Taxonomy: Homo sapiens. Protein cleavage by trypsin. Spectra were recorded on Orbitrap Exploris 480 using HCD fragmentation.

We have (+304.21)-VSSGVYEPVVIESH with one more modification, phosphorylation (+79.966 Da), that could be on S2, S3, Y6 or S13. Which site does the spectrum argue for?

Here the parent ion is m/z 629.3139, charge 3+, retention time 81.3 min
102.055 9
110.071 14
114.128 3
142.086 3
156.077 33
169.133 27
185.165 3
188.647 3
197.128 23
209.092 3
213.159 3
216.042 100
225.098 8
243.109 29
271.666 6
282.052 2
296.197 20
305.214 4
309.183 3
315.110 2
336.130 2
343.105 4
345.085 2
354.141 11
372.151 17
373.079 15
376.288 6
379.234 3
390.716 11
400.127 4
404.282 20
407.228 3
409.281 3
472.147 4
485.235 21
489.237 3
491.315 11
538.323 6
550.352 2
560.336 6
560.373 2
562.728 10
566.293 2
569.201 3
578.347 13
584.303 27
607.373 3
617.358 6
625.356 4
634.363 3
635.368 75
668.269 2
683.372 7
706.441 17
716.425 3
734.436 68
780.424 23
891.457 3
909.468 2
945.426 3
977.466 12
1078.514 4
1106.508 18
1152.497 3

Position of the modification: Y6. Written out: (+304.21)-VSSGVY(+79.97)EPVVIESH. On the basis of b3+ at 578.347, b4+ at 635.368 and b5+ at 734.436, the site that fits is Y6, not S3. Localization to Y6 is in line with b3+ at 578.347, b4+ at 635.368 and b5+ at 734.436; localization to S2 is not. The ion evidence from y2+ at 243.109, y5+ at 584.303 and y7+ at 780.424 matches a modified Y6 and not a modification on S13.

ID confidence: high
Annotated peaks: 156.077 is y1+ | 243.109 is y2+ | 372.151 is y3+ | 485.235 is y4+ | 584.303 is y5+ | 683.372 is y6+ | 780.424 is y7+ | 390.716 is y7++ | 909.468 is y8+ | 1152.497 is y9+ | 404.282 is b1+ | 491.315 is b2+ | 578.347 is b3+ | 635.368 is b4+ | 734.436 is b5+ | 977.466 is b6+ | 1106.508 is b7+ | 225.098 is y2-H2O+ | 354.141 is y3-H2O+ | 566.293 is y5-H2O+ | 891.457 is y8-H2O+ | 560.336 is b3-H2O+ | 617.358 is b4-H2O+ | 716.425 is b5-H2O+ | 376.288 is a1+ | 550.352 is a3+ | 607.373 is a4+ | 706.441 is a5+ | 1078.514 is a7+ | 169.133 is internal PV-CO | 185.165 is internal VI-CO | 197.128 is internal PV | 213.159 is internal VI | 296.197 is internal PVV | 315.110 is internal VY(+79.97)-CO | 343.105 is internal VY(+79.97) | 345.085 is internal Y(+79.97)E-CO | 373.079 is internal Y(+79.97)E | 400.127 is internal GVY(+79.97) | 409.281 is internal PVVI | 472.147 is internal VY(+79.97)E | 538.323 is internal PVVIE | 569.201 is internal VY(+79.97)EP | 625.356 is internal PVVIES | 102.055 is imm E | 110.071 is imm H | 216.042 is imm Y(ph) | 305.214 is intact tag